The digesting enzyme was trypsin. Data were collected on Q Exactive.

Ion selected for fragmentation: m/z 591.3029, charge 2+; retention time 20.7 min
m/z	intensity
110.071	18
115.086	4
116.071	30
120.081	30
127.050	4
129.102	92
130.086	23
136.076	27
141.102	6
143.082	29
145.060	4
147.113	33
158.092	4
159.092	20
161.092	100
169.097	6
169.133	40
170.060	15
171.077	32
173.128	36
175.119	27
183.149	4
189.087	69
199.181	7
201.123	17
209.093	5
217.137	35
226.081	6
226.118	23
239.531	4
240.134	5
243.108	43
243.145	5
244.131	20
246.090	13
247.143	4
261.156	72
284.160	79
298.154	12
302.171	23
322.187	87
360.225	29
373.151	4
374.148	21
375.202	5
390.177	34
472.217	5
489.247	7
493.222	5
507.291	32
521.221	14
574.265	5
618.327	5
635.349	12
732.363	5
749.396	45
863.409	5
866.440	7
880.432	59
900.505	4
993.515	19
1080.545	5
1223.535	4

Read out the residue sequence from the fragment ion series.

The 2+ precursor ion, m/z 591.3029, has neutral mass 1180.591 Da.

We read the y series from the C-terminus, starting from water plus a proton (19.018):
y1 147.113: +128.095 = K
y2 261.156: +114.043 = N
y3 360.225: +99.069 = V
y4 507.291: +147.066 = F
y5 635.349: +128.058 = Q
y6 749.396: +114.047 = N
y7 880.432: +131.036 = M
y8 993.515: +113.083 = L/I
y9 1080.545: +87.030 = S
The gap from the last y ion to the whole peptide (MH+) is 101.05, which corresponds to T

b series, read from the N-terminus, beginning at a proton (1.007):
b2 189.087: +188.080 = a gap consistent with G + M, or S + T
b3 302.171: +113.084 = L/I

The peptide that matches is TSLMNQFVNK, with a calculated mass of 1180.591 Da. Note that the steps do not separate L from I.

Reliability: near certain
Peak annotations:
m/z 147.11: y(1)
m/z 261.16: y(2)
m/z 360.23: y(3)
m/z 507.29: y(4)
m/z 635.35: y(5)
m/z 749.40: y(6)
m/z 375.20: y(6) 2+
m/z 880.43: y(7)
m/z 993.52: y(8)
m/z 1080.55: y(9)
m/z 189.09: b(2)
m/z 302.17: b(3)
m/z 129.10: y(1)-H2O
m/z 130.09: y(1)-NH3
m/z 243.15: y(2)-H2O
m/z 244.13: y(2)-NH3
m/z 618.33: y(5)-NH3
m/z 732.36: y(6)-NH3
m/z 863.41: y(7)-NH3
m/z 171.08: b(2)-H2O
m/z 284.16: b(3)-H2O
m/z 161.09: a(2)
m/z 173.13: SL-CO internal
m/z 201.12: SL internal
m/z 243.11: NQ internal
m/z 246.09: MN internal
m/z 247.14: FV internal
m/z 374.15: MNQ internal
m/z 390.18: NQF internal
m/z 489.25: NQFV internal
m/z 521.22: MNQF internal
m/z 120.08: imm(F)